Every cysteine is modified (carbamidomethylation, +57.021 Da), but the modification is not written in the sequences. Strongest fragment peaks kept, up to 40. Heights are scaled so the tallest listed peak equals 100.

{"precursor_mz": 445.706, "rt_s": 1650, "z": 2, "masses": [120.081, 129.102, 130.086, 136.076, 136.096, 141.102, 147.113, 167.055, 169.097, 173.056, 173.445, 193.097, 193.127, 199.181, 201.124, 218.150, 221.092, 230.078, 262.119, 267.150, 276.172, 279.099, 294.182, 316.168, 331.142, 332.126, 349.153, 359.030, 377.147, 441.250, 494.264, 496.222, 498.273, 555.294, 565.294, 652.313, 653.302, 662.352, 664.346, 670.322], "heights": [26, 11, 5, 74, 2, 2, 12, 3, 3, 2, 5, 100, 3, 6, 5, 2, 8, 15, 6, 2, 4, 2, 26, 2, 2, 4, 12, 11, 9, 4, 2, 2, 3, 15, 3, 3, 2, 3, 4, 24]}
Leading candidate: GYDGGFFK (firm)
Chemical formula: C43H55N9O12 | Monoisotopic mass: 889.3970 Da | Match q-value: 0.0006 | Observed mass: 889.397 Da
Fragment annotation: 120.081 imm. F, 129.102 y1-H2O, 130.086 y1-NH3, 136.076 imm. Y, 147.113 y1, 173.056 int(DG), 193.097 a2, 221.092 b2, 230.078 int(DGG), 262.119 int(GGF), 276.172 y2-H2O, 279.099 int(YD), 294.182 y2, 377.147 int(DGGF), 441.250 y3, 498.273 y4, 555.294 y5, 652.313 y6-H2O, 670.322 y6

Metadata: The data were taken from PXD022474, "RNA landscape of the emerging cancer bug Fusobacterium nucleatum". The biological source of the sample is Fusobacterium nucleatum subsp. nucleatum ATCC 23726. Recorded for this sample: strain: ATCC 23726. Cleavage enzyme: trypsin. Instrument = Orbitrap Fusion; fragmentation = HCD.